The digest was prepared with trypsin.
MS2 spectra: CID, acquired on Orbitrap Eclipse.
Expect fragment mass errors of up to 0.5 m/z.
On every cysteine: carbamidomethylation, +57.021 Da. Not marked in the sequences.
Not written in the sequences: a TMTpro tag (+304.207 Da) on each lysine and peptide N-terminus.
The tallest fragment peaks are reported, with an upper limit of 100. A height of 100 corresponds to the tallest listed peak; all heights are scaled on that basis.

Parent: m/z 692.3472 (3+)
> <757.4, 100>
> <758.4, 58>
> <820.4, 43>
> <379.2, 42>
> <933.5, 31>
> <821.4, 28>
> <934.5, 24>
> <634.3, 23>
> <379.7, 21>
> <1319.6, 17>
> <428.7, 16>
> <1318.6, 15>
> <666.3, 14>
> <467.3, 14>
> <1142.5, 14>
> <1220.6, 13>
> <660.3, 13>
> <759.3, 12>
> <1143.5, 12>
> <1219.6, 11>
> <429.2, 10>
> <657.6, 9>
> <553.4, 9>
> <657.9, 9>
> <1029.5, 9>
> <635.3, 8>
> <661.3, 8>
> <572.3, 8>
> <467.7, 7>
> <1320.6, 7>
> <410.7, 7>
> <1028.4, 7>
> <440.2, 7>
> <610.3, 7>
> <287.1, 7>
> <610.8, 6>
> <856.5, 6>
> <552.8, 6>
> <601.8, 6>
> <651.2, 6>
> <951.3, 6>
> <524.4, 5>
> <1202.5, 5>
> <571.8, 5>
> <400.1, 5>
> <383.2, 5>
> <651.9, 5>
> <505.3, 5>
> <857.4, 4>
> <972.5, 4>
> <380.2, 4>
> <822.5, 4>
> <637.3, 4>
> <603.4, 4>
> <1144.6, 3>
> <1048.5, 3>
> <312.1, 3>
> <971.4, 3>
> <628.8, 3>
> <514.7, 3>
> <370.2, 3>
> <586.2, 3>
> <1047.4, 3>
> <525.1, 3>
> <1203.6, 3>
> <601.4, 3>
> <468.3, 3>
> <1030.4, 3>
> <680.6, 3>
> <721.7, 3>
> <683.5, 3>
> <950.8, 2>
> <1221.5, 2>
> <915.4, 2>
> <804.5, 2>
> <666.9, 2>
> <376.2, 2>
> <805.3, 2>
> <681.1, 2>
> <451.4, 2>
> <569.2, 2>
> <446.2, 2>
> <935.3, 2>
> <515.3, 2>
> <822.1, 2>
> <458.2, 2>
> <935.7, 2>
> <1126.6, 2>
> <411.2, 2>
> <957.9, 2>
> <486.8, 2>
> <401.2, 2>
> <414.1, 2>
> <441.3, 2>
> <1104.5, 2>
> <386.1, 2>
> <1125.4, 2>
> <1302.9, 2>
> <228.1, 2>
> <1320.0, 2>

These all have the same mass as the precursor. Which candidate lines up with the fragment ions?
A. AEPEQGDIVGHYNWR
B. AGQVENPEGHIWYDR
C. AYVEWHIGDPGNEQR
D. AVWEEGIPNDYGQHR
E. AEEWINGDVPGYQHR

AEEWINGDVPGYQHR, listed as E.

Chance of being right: 99%
Peaks accounted for: 312.1 -> y(2), 376.2 -> b(1), 379.2 -> y(6)²⁺, 428.7 -> y(7)²⁺, 440.2 -> y(3), 441.3 -> y(3)+i, 467.3 -> b(5)²⁺, 505.3 -> b(2), 514.7 -> y(9)²⁺, 552.8 -> b(7)²⁺, 572.3 -> y(10)²⁺, 586.2 -> y(4)-NH3, 603.4 -> y(4), 610.3 -> b(8)²⁺, 634.3 -> b(3), 635.3 -> b(3)+i, 660.3 -> y(5), 757.4 -> y(6), 758.4 -> y(6)+i, 820.4 -> b(4), 821.4 -> b(4)+i, 856.5 -> y(7), 857.4 -> y(7)+i, 933.5 -> b(5), 934.5 -> b(5)+i, 971.4 -> y(8), 1028.4 -> y(9), 1029.5 -> b(6)-H2O, 1030.4 -> b(6)-H2O+i, 1104.5 -> b(7), 1142.5 -> y(10), 1143.5 -> y(10)+i, 1202.5 -> b(8)-NH3, 1203.6 -> b(8)-NH3+i, 1219.6 -> b(8), 1318.6 -> b(9)